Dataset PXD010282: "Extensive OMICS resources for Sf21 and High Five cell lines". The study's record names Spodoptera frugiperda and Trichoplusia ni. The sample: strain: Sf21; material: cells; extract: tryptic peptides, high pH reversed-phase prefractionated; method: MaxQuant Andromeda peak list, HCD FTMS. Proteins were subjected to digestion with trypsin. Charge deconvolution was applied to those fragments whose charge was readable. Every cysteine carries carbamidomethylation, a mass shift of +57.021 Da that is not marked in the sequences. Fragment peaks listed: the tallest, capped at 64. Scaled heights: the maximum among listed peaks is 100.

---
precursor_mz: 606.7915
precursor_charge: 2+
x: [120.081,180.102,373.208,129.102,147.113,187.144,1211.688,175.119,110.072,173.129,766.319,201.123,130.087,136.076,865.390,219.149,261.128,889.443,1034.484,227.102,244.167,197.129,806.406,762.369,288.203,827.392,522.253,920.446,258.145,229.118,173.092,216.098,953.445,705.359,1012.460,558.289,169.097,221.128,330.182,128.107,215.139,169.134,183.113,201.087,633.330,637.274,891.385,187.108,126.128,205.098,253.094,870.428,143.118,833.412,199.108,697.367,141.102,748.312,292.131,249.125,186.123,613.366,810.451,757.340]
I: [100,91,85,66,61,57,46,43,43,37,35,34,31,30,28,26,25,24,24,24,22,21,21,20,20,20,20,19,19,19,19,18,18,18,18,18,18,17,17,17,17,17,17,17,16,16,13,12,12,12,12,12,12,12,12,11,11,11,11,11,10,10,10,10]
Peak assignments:
mz,ion
147.113,y1+ +K
522.253,y5+
637.274,y6+ +D
766.319,y7+ +E
865.390,y8+ +V
1012.460,y9+ +F
201.123,b2+ +VT
129.102,y1-H2O+
130.087,y1-NH3+
748.312,y7-H2O+
183.113,b2-H2O+
330.182,b3-H2O+
558.289,b5-H2O+
173.129,a2+
120.081,imm(F)
Call: VTFVEDSNSSK
Probability: 0.99
PTMs: none; Monoisotopic mass: 1211.5670 Da; Mass error: +1.2 ppm; Matched intensity: 32%; Precursor neutral mass: 1211.568 Da; Order not fixed by the main ion series: V1-T2, S7-S10